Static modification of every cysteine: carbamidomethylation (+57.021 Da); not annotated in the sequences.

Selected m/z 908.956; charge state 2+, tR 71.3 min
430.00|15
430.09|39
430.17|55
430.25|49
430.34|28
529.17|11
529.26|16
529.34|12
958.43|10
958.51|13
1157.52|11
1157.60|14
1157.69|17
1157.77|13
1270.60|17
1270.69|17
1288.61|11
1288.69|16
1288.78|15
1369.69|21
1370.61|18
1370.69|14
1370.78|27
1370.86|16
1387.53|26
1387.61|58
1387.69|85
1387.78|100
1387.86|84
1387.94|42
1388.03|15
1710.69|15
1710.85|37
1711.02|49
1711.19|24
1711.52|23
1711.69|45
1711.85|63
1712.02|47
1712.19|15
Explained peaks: y4 = 430.17, y5 = 529.34, y9 = 958.51, y11 = 1157.69, y12 = 1270.69, b12 = 1288.69, b13 = 1387.78, b13-H2O = 1369.69, b13-NH3 = 1370.78, b13-H2O iso1 = 1370.61
Leading candidate: TNMSIIAQSDNIVPADK 0.90
Chemical formula: C76H129N21O28S; Monoisotopic mass: 1815.9037 Da; Bond coverage: 5 of 16; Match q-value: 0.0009; Source protein: Pyrimidine-nucleoside phosphorylase (pdp, A0AAE2EJP3); Position in protein: 147-163; Order not shown by the fragments: T1-I5, A7-Q8, S9-I12, P14-K17

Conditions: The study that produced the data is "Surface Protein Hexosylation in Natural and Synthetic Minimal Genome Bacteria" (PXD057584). Organisms in this study: Mycoplasmoides genitalium G37 and Mycoplasma mycoides subsp. capri str. GM12. Protein cleavage by trypsin. For these measurements the instrument was LTQ Orbitrap Velos Pro. Fragment tolerance: 0.5 m/z.